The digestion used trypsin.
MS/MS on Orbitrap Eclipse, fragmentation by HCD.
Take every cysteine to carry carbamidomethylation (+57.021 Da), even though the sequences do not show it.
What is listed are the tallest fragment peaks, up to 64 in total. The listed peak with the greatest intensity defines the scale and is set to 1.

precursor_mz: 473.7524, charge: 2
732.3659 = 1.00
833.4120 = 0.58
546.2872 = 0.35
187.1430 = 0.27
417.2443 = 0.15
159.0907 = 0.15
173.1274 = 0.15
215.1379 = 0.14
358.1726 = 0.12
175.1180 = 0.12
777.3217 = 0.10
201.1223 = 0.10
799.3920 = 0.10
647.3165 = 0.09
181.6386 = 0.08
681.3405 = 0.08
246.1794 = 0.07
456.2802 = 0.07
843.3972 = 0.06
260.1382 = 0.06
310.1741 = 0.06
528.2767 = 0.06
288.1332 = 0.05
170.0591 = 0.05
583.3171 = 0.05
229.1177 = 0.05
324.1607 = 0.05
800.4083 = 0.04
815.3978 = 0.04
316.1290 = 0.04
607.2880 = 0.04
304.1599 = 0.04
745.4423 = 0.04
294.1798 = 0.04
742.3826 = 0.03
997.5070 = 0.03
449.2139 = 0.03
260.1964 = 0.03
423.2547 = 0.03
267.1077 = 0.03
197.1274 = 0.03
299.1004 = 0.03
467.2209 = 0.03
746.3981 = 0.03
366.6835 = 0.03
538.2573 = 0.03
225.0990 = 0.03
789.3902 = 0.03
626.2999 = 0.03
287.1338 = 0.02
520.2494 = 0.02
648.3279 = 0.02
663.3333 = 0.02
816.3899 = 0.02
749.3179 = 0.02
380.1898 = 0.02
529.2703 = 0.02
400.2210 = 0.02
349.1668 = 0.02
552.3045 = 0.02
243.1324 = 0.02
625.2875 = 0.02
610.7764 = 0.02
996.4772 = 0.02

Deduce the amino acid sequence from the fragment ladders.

With a charge of 2+, the precursor at m/z 473.7524 amounts to 945.490 Da as a neutral molecule.

From the C-terminus, the y series, with water plus one proton (19.018) as its origin:
y1 175.1180: +156.1002 = R
y2 304.1599: +129.0419 = E
y3 417.2443: +113.0844 = L/I
y4 546.2872: +129.0429 = E
y5 732.3659: +186.0787 = W
y6 833.4120: +101.0461 = T
Intact peptide (MH+) less the final y ion: 113.09 = L/I

The matched peptide is ITWELER, calculated mass 945.492 Da. Note that the steps do not separate L from I.

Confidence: very strong, 99%
Fragment ions: 159.0907 imm. W, 175.1180 y1, 187.1430 a2, 197.1274 b2-H2O, 215.1379 b2, 243.1324 int. EL, 260.1382 int. TW-CO, 287.1338 y2-NH3, 288.1332 int. TW, 304.1599 y2, 316.1290 int. WE, 358.1726 y5-NH3^2, 366.6835 y5^2, 400.2210 y3-NH3, 417.2443 y3, 528.2767 y4-H2O, 546.2872 y4, 732.3659 y5, 815.3978 y6-H2O, 816.3899 y6-NH3, 833.4120 y6